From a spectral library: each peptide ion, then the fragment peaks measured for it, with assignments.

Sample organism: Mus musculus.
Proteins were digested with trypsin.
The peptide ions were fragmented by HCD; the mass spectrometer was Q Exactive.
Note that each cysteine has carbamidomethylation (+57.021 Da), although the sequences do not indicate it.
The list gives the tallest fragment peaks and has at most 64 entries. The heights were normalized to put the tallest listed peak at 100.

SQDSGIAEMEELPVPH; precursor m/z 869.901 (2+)
1703.260:10, 1524.716:18, 1408.699:10 "y13", 1344.584:24, 1343.588:21, 1327.677:10, 1321.627:12 "y12", 1199.649:23,
1151.542:42 "y10", 1133.571:10, 1114.525:10, 1107.034:10, 1084.606:10, 1080.510:18 "y9", 1072.560:14, 1071.589:20,
1070.586:13, 1004.506:14, 985.537:23, 972.521:26, 971.519:21, 951.459:19 "y8", 933.483:11, 872.443:25,
859.433:17, 858.424:16, 820.406:27, 805.406:13, 802.404:12 "y7-H2O", 801.415:44, 787.390:19, 707.318:16,
672.289:18, 587.313:10, 562.335:14 "y5", 560.267:15, 458.273:18, 457.168:13 "b5-H2O", 452.251:13, 449.250:46 "y4",
376.154:22, 331.126:27 "b3", 325.189:14, 319.176:11, 318.179:19, 284.197:12, 263.070:34, 253.130:100 "y2",
249.123:15, 244.092:11, 235.119:22 "y2-H2O", 230.112:10, 216.098:43 "b2", 182.045:10, 181.061:13, 177.103:10,
175.119:11, 171.113:12, 159.092:12, 156.077:16 "y1", 147.113:14, 136.076:13, 129.102:21, 120.081:32
Certainty: 99%